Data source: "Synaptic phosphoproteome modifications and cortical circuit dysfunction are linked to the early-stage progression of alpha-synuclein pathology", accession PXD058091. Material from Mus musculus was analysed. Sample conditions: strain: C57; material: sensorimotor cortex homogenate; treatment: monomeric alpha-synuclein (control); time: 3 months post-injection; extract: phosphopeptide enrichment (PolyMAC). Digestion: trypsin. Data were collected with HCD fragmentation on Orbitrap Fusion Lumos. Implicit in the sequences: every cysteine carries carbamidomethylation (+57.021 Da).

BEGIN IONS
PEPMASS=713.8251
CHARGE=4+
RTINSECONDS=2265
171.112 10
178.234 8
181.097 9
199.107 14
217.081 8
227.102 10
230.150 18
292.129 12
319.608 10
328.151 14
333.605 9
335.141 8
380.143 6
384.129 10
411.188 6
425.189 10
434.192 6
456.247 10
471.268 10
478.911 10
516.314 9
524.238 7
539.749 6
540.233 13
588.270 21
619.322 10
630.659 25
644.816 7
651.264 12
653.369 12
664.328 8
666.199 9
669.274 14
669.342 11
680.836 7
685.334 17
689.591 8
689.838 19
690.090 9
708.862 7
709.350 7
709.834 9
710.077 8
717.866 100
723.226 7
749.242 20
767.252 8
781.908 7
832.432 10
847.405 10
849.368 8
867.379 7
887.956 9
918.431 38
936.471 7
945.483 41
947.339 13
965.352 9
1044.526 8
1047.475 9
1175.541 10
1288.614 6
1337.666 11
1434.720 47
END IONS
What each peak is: no ion series assigned
Potential peptides: no reliable match
Precursor neutral mass: 2851.271 Da